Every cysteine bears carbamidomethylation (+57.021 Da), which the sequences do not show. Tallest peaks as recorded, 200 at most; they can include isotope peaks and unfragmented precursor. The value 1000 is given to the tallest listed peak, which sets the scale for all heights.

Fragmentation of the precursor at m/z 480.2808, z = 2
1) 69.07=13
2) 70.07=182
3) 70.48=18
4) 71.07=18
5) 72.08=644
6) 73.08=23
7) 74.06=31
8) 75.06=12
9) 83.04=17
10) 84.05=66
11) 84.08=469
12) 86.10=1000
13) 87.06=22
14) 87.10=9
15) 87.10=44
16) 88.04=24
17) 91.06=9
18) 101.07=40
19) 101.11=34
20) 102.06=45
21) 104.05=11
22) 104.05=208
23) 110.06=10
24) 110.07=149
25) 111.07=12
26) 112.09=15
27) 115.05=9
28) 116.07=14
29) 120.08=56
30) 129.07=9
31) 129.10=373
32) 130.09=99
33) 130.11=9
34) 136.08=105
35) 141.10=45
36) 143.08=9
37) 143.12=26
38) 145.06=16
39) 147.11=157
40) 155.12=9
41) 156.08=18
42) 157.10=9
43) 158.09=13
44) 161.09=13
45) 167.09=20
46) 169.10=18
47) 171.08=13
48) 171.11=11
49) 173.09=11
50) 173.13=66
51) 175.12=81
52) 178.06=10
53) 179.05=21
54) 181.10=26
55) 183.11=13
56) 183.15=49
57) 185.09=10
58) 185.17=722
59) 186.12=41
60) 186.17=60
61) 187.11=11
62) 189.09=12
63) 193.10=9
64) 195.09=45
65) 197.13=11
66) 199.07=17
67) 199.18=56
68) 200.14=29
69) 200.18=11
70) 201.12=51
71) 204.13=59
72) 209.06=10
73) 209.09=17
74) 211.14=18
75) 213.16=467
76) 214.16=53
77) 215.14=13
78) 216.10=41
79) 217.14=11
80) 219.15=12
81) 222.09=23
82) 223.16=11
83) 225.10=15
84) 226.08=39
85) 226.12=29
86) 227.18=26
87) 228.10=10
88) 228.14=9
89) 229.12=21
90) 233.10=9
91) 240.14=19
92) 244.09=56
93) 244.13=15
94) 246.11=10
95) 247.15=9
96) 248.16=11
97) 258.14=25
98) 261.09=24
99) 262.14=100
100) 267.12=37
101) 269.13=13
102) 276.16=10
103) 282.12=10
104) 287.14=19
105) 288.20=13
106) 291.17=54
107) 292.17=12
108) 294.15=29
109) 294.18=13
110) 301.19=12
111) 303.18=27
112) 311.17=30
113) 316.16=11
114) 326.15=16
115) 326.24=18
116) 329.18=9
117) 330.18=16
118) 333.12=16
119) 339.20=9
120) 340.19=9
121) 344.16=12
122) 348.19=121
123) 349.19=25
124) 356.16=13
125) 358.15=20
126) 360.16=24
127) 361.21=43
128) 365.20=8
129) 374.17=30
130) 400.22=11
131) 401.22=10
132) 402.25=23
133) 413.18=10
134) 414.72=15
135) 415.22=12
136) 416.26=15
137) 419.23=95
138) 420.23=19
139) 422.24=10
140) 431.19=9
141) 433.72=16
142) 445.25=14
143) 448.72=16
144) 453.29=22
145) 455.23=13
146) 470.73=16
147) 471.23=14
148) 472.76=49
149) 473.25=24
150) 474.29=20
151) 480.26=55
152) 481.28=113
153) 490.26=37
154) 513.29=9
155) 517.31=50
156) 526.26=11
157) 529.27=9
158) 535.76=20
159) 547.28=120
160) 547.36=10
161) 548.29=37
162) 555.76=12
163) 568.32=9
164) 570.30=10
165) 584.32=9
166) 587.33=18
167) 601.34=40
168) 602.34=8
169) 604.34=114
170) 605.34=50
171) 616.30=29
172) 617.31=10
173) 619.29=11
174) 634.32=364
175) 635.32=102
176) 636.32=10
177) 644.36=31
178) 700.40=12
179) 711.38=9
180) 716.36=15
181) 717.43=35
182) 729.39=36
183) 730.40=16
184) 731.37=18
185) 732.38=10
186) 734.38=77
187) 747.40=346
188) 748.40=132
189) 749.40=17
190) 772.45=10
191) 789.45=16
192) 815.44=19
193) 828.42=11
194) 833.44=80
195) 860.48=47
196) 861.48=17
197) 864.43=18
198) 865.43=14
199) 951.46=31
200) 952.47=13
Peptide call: VLLSGAAGSGK, probability 99%
Elemental formula: C41H74N12O14; Monoisotopic mass: 958.5447 Da; Error: +2.4 ppm; Bond coverage: 10 of 10; Measured neutral mass: 958.547 Da; Order taken from the database: none
Ions assigned: [(72.08, "immonium V"), (73.08, "immonium V 13C"), (84.08, "immonium K-NH3"), (86.10, "immonium L/I"), (87.10, "immonium L/I 13C"), (101.07, "internal GA-CO"), (101.11, "immonium K"), (129.07, "internal GA"), (129.10, "y1-H2O"), (130.09, "y1-NH3"), (130.11, "y1-H2O 13C"), (143.08, "internal AA"), (145.06, "internal SG"), (147.11, "y1"), (173.13, "internal LS-CO"), (183.11, "internal LS-H2O"), (185.17, "a2"), (186.12, "y2-H2O"), (186.17, "a2 13C"), (187.11, "y2-NH3"), (199.18, "internal LL-CO"), (200.18, "internal LL-CO 13C"), (201.12, "internal LS"), (204.13, "y2"), (213.16, "b2"), (214.16, "b2 13C"), (216.10, "internal SGA"), (227.18, "internal LL"), (240.14, "internal LSG-H2O"), (258.14, "internal LSG"), (287.14, "internal SGAA"), (291.17, "y3"), (292.17, "y3 13C"), (326.24, "b3"), (329.18, "internal LSGA"), (330.18, "y4-H2O"), (348.19, "y4"), (349.19, "y4 13C"), (365.20, "y9-H2O++"), (419.23, "y5"), (420.23, "y5 13C"), (490.26, "y6"), (547.28, "y7"), (548.29, "y7 13C"), (616.30, "y8-H2O"), (617.31, "y8-H2O 13C"), (634.32, "y8"), (635.32, "y8 13C"), (636.32, "y8 13C2"), (729.39, "y9-H2O"), (730.40, "y9-H2O 13C"), (747.40, "y9"), (748.40, "y9 13C"), (749.40, "y9 13C2"), (860.48, "y10"), (861.48, "y10 13C")]

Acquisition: Cleaved with trypsin. Ions fragmented via HCD.